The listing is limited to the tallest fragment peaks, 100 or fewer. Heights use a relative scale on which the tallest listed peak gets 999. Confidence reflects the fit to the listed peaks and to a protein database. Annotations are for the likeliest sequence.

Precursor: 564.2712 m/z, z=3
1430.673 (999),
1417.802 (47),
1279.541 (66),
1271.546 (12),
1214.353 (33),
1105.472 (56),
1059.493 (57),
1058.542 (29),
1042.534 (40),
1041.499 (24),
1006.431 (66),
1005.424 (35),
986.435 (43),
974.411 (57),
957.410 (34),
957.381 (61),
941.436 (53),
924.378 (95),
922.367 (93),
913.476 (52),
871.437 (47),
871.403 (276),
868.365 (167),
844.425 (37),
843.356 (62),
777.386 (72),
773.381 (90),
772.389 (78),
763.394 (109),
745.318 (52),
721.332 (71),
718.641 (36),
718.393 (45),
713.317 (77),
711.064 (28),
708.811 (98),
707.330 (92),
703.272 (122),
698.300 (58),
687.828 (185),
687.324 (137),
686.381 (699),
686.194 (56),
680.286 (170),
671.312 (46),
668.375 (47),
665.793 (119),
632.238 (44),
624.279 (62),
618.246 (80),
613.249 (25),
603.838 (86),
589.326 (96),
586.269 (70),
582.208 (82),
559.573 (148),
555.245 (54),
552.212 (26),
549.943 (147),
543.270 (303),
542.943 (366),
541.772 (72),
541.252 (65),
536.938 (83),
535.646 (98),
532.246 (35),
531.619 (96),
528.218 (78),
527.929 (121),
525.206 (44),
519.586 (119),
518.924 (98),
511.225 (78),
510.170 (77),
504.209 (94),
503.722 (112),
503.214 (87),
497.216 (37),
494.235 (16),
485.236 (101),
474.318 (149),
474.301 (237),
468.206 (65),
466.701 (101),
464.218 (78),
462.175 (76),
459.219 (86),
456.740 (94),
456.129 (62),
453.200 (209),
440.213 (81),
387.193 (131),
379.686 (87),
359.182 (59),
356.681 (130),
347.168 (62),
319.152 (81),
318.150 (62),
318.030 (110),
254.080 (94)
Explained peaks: y(4) at 474.301, y(5) +D at 589.326, y(6) +P at 686.381, y(9) +EKD at 1058.542, y(12) 2+ +GEE at 687.324, y(13) +G at 1430.673, y(14) 2+ +L at 772.389, b(3) +M(+15.99)LG at 318.150, b(5) +GE at 504.209, b(9) at 1005.424, b(9) 2+ at 503.214, b(13) 2+ at 708.811, y(6)-H2O at 668.375, y(8)-NH3 2+ at 456.740, y(13)-NH3 2+ at 707.330, b(5)-CH4SO at 440.213, b(7)-CH4SO at 698.300, y(12) 2+ isotope at 687.828
Plausible peptides: {"M(+15.99)LGGEEEKDPDAQKK": "very strong"}
Modifications: oxidation on M1
Chemical formula: C69H115N19O28S
Calculated monoisotopic mass: 1689.7880 Da
Precursor error: +2.2 ppm
Matched intensity: 32%
Backbone bonds with an ion: 9 of 14
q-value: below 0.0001
Protein: Complexin-2 (CPLX2, Q6PUV4)
Taxon: Homo sapiens
Precursor neutral mass: 1689.792 Da

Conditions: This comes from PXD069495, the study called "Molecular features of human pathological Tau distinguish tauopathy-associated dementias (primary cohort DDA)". Sampled organism(s): Homo sapiens. Conditions of this sample: material: cerebral cortex; clinical group: chronic traumatic encephalopathy; extract: sarkosyl-insoluble fraction. The digestion used trypsin. Mass spectrometer used: timsTOF Pro.